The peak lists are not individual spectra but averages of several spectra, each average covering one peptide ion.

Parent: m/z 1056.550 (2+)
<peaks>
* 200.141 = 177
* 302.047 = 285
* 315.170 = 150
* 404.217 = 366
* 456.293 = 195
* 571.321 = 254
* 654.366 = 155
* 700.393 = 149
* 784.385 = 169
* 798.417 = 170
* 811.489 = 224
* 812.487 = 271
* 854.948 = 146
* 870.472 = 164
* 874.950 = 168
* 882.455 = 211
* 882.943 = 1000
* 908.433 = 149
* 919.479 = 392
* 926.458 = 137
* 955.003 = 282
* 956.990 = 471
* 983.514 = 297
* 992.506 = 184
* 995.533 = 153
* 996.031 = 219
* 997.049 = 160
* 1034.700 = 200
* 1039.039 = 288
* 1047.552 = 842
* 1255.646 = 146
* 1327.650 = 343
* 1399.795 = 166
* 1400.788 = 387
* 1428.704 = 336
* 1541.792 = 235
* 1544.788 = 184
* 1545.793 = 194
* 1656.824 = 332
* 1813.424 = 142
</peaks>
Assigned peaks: 404.217 is y4+, 654.366 is y6+ +HI, 1327.650 is y12+, 1428.704 is y13+ +T, 1541.792 is y14+ +L, 1656.824 is y15+ +D, 956.990 is y17++ +KQ, 200.141 is b2+ +AK, 456.293 is b4+ +KQ, 571.321 is b5+ +D, 798.417 is b14++, 854.948 is b15++ +I, 919.479 is b16++ +E, 955.003 is b17++ +A, 983.514 is b18++ +G, 1047.552 is p-H2O++
First choice: AKKQDLTSEEITNHIEAGK (99%)
Modified residues: none; Matched intensity: 48%; Bonds covered: 11 of 18; Source protein: Recombination-associated protein RdgC (rdgC, P36767); Taxon: Escherichia coli; Order not shown by the fragments: A1-K2, K3-Q4, S8-N13

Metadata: The sample was taken from Escherichia coli. The fragments were produced by HCD.